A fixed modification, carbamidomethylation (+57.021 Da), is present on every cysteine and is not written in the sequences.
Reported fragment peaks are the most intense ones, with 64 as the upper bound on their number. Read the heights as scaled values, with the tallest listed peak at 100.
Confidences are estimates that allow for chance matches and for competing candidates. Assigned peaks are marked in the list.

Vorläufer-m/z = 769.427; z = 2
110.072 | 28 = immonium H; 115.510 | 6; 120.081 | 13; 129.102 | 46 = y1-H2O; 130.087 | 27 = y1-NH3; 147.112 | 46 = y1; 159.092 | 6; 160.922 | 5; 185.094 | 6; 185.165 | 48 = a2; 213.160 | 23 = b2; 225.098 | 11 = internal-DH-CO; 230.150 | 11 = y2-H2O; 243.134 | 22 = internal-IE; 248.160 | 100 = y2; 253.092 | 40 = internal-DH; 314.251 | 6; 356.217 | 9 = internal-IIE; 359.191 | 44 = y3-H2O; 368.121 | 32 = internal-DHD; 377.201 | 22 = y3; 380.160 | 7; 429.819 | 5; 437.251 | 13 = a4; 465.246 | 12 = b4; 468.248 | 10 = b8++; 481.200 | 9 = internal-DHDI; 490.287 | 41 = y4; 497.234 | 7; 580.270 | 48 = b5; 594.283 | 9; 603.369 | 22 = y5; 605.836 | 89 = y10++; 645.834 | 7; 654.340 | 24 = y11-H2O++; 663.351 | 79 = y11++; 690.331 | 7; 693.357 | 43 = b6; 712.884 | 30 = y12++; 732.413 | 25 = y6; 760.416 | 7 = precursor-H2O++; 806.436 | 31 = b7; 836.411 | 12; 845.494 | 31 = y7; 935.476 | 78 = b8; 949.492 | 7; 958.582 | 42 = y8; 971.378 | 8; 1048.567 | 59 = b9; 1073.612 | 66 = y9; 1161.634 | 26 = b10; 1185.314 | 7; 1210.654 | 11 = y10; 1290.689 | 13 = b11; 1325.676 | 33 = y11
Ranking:
  LVDHDIIEILETK, probability 99%
PTMs: none
Elemental formula: C69H116N16O23
Monoisotopic mass: 1536.8399 Da
Species: Bacillus subtilis
Neutral mass: 1536.839 Da

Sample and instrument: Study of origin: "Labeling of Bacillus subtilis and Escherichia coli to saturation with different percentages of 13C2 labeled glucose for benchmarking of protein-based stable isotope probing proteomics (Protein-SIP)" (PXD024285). The study covers Escherichia coli and Bacillus subtilis subsp. subtilis 6051-HGW. The proteins were cleaved with trypsin. The mass spectrometer used was Q Exactive Plus, with HCD as the fragmentation method.